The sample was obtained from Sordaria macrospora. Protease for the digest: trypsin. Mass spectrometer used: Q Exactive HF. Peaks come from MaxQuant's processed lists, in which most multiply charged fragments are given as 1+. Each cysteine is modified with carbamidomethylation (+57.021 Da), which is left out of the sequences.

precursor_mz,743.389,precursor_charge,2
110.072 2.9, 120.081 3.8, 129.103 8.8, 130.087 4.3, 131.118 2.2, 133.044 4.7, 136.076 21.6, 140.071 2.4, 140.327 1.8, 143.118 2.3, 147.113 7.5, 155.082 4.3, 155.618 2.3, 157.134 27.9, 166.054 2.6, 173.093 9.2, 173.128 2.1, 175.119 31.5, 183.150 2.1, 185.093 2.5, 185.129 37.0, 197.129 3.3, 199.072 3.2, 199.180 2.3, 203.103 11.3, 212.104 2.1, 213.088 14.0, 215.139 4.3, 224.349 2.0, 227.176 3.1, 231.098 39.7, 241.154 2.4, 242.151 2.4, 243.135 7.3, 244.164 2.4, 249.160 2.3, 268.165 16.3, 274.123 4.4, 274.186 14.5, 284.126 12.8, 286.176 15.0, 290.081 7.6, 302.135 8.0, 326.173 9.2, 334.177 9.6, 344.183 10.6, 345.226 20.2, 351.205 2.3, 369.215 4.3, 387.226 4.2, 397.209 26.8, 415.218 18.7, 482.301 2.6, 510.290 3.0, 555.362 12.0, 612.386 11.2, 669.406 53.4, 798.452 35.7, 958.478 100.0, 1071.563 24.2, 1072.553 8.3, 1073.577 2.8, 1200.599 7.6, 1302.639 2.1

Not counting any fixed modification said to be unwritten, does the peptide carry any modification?
Nope.

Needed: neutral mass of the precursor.
From (m/z − 1.00728) × 2 we get 1484.763 Da.

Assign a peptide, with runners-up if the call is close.
- LATEICEGGPIAVR [0.99]

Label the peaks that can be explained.
ion	m/z
immonium C(cam)	133.04
int GP	155.08
a2	157.13
int AT	173.09
y1	175.12
b2	185.13
int TE-CO	203.10
int GGP	212.10
int TE-H2O	213.09
int EI-CO	215.14
int TE	231.10
int EI	243.14
b3-H2O	268.17
int IC	274.12
y2	274.19
int ATE-H2O	284.13
b3	286.18
int CE	290.08
int ATE	302.14
int TEI-H2O	326.17
int TEI	344.18
y3	345.23
a4	387.23
b4-H2O	397.21
b4	415.22
b5-H2O	510.29
y5	555.36
y6	612.39
y7	669.41
y8	798.45
y9	958.48
y10	1071.56
y11	1200.60